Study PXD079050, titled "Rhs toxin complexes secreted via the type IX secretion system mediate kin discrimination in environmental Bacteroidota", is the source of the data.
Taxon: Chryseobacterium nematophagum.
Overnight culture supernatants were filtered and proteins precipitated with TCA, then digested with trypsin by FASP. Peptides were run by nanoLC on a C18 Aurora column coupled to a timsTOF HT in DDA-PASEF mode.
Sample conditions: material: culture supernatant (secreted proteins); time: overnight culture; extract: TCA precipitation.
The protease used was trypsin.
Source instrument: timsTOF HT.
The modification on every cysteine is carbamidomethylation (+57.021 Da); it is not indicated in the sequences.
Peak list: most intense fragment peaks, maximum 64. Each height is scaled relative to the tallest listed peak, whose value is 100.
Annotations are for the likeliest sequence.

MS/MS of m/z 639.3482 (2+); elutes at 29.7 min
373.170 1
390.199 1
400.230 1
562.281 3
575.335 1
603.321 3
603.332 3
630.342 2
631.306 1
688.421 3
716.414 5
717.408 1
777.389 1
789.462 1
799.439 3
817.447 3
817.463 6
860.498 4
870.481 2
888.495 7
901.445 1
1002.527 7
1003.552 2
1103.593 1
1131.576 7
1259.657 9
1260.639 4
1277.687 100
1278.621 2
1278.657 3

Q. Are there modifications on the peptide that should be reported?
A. Negative.

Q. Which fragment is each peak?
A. 390.199 = y3, 562.281 = y5, 603.321 = b5, 716.414 = b6, 817.463 = b7, 888.495 = b8, 1002.527 = b9, 1131.576 = b10, 373.170 = y3-NH3, 1103.593 = y10-H2O, 799.439 = b7-H2O, 400.230 = b7-H2O²⁺, 870.481 = b8-H2O, 789.462 = a7, 860.498 = a8, 630.342 = p-H2O²⁺, 1277.687 = p

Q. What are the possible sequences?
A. RVEFAITANEK (prob. 99%)

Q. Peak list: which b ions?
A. b5, b6, b7, b8, b9 and b10.